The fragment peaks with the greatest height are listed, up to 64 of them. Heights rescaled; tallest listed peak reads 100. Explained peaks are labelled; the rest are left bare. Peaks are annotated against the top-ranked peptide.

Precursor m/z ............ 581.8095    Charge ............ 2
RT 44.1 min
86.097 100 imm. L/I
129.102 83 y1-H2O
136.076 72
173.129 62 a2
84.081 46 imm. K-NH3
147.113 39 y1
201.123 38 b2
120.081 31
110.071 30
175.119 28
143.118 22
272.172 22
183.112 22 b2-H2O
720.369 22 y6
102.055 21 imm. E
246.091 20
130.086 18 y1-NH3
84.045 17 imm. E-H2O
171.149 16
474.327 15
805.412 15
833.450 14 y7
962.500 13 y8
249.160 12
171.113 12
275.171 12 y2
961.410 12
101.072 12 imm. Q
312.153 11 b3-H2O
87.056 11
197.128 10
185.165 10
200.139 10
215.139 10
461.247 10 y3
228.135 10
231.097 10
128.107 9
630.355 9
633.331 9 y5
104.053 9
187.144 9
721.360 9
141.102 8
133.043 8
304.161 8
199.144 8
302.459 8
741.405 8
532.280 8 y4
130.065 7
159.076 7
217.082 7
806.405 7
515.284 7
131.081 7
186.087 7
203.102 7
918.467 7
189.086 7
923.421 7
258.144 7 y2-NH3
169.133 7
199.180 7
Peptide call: VTELSTAWQK
Est. probability: 99%
Other possibilities: none in contention
PTMs: none
Molecular formula: C52H83N13O17
Precursor error: +1.3 ppm
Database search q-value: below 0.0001
Order not fixed by the main ion series: V1-T2

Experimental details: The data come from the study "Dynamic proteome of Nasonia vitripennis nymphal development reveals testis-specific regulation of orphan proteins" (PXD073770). Biological source: Nasonia vitripennis. Proteolytic enzyme: trypsin. The data come from Q Exactive HF.